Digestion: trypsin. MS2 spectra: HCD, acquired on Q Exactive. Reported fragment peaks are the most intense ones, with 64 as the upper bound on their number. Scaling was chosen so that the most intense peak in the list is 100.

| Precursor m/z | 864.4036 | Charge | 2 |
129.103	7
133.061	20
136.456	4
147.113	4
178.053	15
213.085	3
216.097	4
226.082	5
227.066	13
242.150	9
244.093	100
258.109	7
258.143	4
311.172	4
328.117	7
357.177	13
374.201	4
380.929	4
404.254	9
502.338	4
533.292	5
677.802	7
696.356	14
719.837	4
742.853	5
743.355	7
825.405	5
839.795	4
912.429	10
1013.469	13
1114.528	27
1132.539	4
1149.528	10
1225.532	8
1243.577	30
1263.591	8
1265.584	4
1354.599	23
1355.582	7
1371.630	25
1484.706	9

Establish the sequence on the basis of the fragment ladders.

Given a precursor m/z of 864.4036 and a charge of 2+, the neutral mass equals 1726.793 Da.

Here is the y series, read from the C-terminus and starting from water plus a proton (19.018):
y1 147.113: +128.095 = K
y3 404.254: +257.141 = a gap that could be E + K, or R + T
y4 533.292: +129.038 = E
y5 696.356: +163.064 = Y
y6 825.405: +129.049 = E
y7 912.429: +87.024 = S
y8 1013.469: +101.040 = T
y9 1114.528: +101.059 = T
y10 1243.577: +129.049 = E
y11 1371.630: +128.053 = Q
y12 1484.706: +113.076 = L/I
Last y ion to whole peptide (MH+): 243.09 = a gap that could be D + Q, or E + N, or G + W

Here is the b series, read from the N-terminus and starting from a proton (1.007):
b2 244.093: +243.086 = a gap that could be D + Q, or E + N, or G + W
b3 357.177: +113.084 = L/I

These singly charged ions give only part of the sequence: [gap 243.086]LQETTSEYE[gap 257.141]K. Each L may be isoleucine.

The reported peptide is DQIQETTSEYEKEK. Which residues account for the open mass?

- DQ: calculated 243.086, observed 243.086
- KE: calculated 257.138, observed 257.141
Whole peptide: calculated 1726.790 Da, measured 1726.793.

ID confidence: 0.99
Annotation:
| m/z | ion |
|---|---|
| 129.103 | y1-H2O |
| 147.113 | y1 |
| 216.097 | a2 |
| 226.082 | b2-H2O |
| 227.066 | b2-NH3 |
| 242.150 | internal QI |
| 244.093 | b2 |
| 258.109 | internal QE |
| 258.143 | y2-H2O |
| 357.177 | b3 |
| 404.254 | y3 |
| 533.292 | y4 |
| 677.802 | y11-NH3 2+ |
| 696.356 | y5 |
| 742.853 | y12 2+ |
| 743.355 | y12 2+ isotope |
| 825.405 | y6 |
| 912.429 | y7 |
| 1013.469 | y8 |
| 1114.528 | y9 |
| 1243.577 | y10 |
| 1354.599 | y11-NH3 |
| 1371.630 | y11 |
| 1484.706 | y12 |